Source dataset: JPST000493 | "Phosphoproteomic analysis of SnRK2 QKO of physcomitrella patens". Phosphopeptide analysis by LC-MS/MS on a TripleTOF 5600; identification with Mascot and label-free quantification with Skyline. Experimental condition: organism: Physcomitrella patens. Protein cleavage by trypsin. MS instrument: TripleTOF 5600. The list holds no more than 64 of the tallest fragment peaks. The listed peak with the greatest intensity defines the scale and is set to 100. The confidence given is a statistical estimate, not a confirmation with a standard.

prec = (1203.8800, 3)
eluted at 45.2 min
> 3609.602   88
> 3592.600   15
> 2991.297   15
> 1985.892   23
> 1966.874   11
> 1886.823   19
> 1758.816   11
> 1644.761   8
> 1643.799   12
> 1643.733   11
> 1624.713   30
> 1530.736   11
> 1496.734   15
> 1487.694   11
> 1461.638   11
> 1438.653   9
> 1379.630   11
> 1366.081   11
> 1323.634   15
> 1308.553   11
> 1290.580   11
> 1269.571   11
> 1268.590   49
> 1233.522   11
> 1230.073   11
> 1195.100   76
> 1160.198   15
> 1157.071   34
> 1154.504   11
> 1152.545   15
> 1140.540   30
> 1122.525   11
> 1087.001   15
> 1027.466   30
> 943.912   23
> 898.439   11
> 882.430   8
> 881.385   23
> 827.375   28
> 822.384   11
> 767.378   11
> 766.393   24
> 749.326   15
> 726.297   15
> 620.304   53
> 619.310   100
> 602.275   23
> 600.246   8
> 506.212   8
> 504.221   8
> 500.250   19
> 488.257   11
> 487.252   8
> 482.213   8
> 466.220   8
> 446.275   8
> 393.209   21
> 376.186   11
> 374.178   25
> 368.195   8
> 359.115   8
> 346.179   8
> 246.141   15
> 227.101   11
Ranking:
- SLGQNPTEAELQDM(+15.99)INEVDADGNGTIDFPEFLN: fairly confident, 90%
Molecular formula: C153H233N39O60S | Calculated monoisotopic mass: 3608.6101 Da | Mass error: +2.2 ppm | Intensity explained: 53% | Cleavages seen: 15 of 32 | Observed mass: 3608.618 Da | Cleavage: one end was not made by the enzyme | Order not shown by the fragments: S1-N5, P6-E8, D13-I15, N16-E17, D19-A20, G22-N23, G24-F28, P29-E30, L32-N33
Fragment matches:
m/z 619.310: y5
m/z 3609.602: parent
m/z 1268.590: b12
m/z 1027.466: b10
m/z 1140.540: b11
m/z 1624.713: y15
m/z 827.375: b8
m/z 602.275: y5-NH3
m/z 881.385: b9-NH3
m/z 1985.892: b18
m/z 393.209: y3
m/z 500.250: b5
m/z 1886.823: b17
m/z 246.141: y2
m/z 1152.545: y10
m/z 1323.634: y12
m/z 2991.297: b28
m/z 1122.525: b11-H2O
m/z 227.101: int PE
m/z 376.186: y3-NH3
m/z 898.439: b9
m/z 1643.733: b15
m/z 1966.874: y18
m/z 1438.653: y13
m/z 359.115: int DADG
m/z 368.195: b4-H2O
m/z 487.252: int PEFL